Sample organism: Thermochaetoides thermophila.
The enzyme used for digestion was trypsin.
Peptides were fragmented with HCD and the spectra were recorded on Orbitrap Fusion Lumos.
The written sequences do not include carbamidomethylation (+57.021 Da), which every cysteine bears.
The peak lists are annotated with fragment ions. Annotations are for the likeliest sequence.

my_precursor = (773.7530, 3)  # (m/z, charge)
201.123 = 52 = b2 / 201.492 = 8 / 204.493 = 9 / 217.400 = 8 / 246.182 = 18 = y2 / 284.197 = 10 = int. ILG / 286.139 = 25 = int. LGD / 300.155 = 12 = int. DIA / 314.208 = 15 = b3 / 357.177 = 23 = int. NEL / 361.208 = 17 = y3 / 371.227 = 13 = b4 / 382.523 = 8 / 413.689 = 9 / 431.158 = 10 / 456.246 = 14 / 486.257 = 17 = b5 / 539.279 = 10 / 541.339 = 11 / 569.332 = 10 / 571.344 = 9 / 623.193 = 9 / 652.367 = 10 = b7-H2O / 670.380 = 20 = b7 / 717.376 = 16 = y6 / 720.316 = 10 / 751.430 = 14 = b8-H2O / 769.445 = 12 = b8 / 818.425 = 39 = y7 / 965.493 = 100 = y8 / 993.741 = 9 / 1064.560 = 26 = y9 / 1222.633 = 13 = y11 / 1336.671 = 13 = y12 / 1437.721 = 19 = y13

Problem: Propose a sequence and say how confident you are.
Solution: SILGDIAVLTNGTVFTNELDVK (prob. 99%)

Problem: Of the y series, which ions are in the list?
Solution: y2, y3, y6, y7, y8, y9, y11, y12 and y13.

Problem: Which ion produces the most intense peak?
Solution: m/z 965.493, ion y8, the last 8 residues (FTNELDVK), charge 1+.

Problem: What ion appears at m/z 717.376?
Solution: Ion: y6. m/z: 717.376. Corresponds to the last 6 residues (NELDVK), charge 1+.